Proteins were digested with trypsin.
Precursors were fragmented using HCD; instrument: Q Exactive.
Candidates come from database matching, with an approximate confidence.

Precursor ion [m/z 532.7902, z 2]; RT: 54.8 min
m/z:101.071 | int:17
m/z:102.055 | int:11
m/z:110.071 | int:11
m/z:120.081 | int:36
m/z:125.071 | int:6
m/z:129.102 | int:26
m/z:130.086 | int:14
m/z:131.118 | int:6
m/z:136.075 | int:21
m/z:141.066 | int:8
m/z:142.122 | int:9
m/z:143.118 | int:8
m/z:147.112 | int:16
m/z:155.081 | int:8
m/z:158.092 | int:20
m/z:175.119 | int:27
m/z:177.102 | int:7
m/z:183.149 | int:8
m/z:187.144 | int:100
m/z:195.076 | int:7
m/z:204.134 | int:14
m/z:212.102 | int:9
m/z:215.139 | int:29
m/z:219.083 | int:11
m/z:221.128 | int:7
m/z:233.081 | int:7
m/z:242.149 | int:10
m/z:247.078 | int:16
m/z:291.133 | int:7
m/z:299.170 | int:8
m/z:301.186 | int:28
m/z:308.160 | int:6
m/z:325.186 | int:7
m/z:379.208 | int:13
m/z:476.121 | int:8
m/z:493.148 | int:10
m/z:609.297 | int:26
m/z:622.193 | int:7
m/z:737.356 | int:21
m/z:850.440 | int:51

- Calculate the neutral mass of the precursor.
  Neutral mass: 1063.566 Da; formula: (m/z − 1.00728) × 2.

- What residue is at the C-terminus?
  Arginine (R).

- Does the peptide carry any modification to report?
  Negative.

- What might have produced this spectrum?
  TILQTEGFR, probability 0.99

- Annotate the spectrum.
  175.119 → y1
379.208 → y3
609.297 → y5
737.356 → y6
850.440 → y7
215.139 → b2
158.092 → y1-NH3
187.144 → a2
242.149 → internal-LQ
101.071 → immonium Q
102.055 → immonium E
120.081 → immonium F

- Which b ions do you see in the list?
  b2.

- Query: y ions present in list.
  y1, y3, y5, y6 and y7.

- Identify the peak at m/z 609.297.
  The peak at m/z 609.297 is assigned to y5, which represents the last 5 residues (TEGFR), charge 1+.

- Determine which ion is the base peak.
  You are looking at a2 at m/z 187.144, which corresponds to the first 2 residues (TI), charge 1+, minus CO.